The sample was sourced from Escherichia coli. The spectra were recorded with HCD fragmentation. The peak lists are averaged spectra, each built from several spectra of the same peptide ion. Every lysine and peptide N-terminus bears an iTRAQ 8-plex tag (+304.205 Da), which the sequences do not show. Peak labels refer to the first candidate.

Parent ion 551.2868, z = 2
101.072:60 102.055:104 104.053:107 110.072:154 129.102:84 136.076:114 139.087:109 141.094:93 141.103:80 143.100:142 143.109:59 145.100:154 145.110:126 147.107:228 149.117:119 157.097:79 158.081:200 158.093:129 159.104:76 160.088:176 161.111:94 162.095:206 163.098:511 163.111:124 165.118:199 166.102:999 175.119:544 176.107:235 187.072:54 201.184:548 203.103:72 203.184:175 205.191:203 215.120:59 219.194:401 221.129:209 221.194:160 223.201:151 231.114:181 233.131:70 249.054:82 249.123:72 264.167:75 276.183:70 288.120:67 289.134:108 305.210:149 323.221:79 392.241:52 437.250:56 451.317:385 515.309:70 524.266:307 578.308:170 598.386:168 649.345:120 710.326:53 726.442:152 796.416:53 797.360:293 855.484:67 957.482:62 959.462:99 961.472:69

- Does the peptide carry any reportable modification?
  No, none to report.

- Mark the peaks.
  175.119 -> y1 +R, 524.266 -> y4 +AFM, 710.326 -> y6 +AD, 392.241 -> b1 +S, 578.308 -> b3 +AD, 649.345 -> b4 +A, 796.416 -> b5 +F, 158.093 -> y1-17, 289.134 -> y2-17, 104.053 -> immonium M, 305.210 -> cleaved tag

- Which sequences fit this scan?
  SADAFMR
Posterior probability: 99%
Alternative assignments: none close

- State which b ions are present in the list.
  b1, b3, b4 and b5.

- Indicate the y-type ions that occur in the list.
  y1, y4 and y6.